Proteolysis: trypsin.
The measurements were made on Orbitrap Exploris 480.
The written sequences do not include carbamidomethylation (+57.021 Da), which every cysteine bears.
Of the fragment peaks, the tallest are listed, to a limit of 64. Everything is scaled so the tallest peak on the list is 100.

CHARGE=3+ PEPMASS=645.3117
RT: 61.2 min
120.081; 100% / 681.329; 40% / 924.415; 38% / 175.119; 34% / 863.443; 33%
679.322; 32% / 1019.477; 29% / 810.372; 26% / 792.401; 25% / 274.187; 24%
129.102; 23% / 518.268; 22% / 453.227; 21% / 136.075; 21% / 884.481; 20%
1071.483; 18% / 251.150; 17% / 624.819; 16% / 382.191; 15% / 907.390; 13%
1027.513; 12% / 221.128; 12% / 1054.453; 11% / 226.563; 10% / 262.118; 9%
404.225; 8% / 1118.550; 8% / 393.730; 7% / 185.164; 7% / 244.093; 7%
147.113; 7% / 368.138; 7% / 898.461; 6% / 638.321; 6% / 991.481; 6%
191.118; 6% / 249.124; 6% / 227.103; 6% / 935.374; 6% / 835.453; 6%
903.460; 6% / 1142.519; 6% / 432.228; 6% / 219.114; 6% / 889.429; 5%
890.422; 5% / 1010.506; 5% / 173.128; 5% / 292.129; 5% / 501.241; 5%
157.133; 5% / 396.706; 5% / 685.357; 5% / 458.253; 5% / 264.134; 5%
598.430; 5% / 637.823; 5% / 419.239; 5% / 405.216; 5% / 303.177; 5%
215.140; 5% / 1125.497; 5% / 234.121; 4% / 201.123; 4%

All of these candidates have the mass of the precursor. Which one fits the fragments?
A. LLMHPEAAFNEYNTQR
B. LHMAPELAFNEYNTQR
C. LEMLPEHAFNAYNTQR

B, which is LHMAPELAFNEYNTQR. The b and y ions that match come to 14 for A, 18 for B and 5 for C.

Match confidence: confident, 99%
Ion assignments: {"imm F": 120.081, "imm Y": 136.075, "y1": 175.119, "internal-AF-CO": 191.118, "internal-AF": 219.114, "internal-PE": 227.103, "internal-FN-CO": 234.121, "internal-NE": 244.093, "b2": 251.150, "internal-FN": 262.118, "y2": 303.177, "b3": 382.191, "b7²⁺": 396.706, "y3": 404.225, "b8²⁺": 432.228, "b4": 453.227, "y4-NH3": 501.241, "y4": 518.268, "b6": 679.322, "y5": 681.329, "b7": 792.401, "y6": 810.372, "a8": 835.453, "b8": 863.443, "y7-NH3": 907.390, "y7": 924.415, "b9": 1010.506, "y8-NH3": 1054.453, "y8": 1071.483, "y9-NH3": 1125.497, "y9": 1142.519}